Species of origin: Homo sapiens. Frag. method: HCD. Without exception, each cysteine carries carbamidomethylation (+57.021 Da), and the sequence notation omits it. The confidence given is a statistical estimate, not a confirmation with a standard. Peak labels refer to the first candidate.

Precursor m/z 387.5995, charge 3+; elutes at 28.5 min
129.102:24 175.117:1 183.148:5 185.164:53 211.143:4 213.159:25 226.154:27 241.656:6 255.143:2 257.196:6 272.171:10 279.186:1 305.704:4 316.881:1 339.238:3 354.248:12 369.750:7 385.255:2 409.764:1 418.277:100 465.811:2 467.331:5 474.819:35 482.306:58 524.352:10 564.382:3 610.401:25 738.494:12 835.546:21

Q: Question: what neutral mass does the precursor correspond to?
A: It comes to 1159.777 Da, via (m/z − 1.00728) × 3.

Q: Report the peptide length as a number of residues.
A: Its length is 10 residues.

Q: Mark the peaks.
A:
- 175.117: y1 +R
- 272.171: y2 +P
- 385.255: y3 +I
- 482.306: y4 +P
- 241.656: y4^2
- 610.401: y5 +K
- 305.704: y5^2
- 738.494: y6 +K
- 369.750: y6^2
- 835.546: y7 +P
- 418.277: y7^2
- 279.186: y7^3
- 474.819: y8^2 +I
- 316.881: y8^3
- 524.352: y9^2 +V
- 213.159: b2 +LV
- 255.143: y2-NH3
- 409.764: y7-NH3^2
- 185.164: a2
- 183.148: internal IP-CO
- 211.143: internal IP
- 226.154: internal PK
- 257.196: internal KK
- 339.238: internal IPK
- 354.248: internal PKK
- 467.331: internal IPKK
- 564.382: internal PKKPI

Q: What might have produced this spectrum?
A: LVIPKKPIPR (0.99)